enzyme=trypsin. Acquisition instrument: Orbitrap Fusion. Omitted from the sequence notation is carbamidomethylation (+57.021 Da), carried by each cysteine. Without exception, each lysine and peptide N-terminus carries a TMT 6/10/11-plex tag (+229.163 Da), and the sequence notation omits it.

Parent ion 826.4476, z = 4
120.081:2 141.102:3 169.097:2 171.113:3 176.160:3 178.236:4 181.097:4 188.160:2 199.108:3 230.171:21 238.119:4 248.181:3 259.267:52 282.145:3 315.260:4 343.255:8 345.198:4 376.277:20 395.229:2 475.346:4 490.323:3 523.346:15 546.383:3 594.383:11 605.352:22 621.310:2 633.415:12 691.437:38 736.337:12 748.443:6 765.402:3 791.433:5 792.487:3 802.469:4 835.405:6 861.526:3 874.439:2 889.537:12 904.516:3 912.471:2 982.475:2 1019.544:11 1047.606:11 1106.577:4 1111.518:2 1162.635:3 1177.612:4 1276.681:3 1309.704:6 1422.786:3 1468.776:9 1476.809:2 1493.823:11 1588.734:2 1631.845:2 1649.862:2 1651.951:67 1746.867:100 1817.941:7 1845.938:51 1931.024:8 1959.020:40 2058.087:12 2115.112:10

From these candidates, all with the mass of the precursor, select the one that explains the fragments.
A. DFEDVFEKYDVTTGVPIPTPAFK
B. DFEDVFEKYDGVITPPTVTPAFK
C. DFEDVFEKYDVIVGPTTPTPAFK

C

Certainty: very strong
Ion assignments:
immonium F 120.081
int. PA-CO 141.102
int. PA 169.097
int. PT-CO 171.113
int. PT-H2O 181.097
int. PT 199.108
cleaved tag 230.171
b1 345.198
y1 376.277
y2 523.346
y3 594.383
b3 621.310
y4 691.437
b4 736.337
int. EKYD 765.402
y5 792.487
b5 835.405
y6 889.537
b6 982.475
b15 2+ 1106.577
b7 1111.518
b8 1468.776
b9 1631.845
b10 1746.867
a11 1817.941
b11 1845.938
a12 1931.024
b12 1959.020
b13 2058.087
b14 2115.112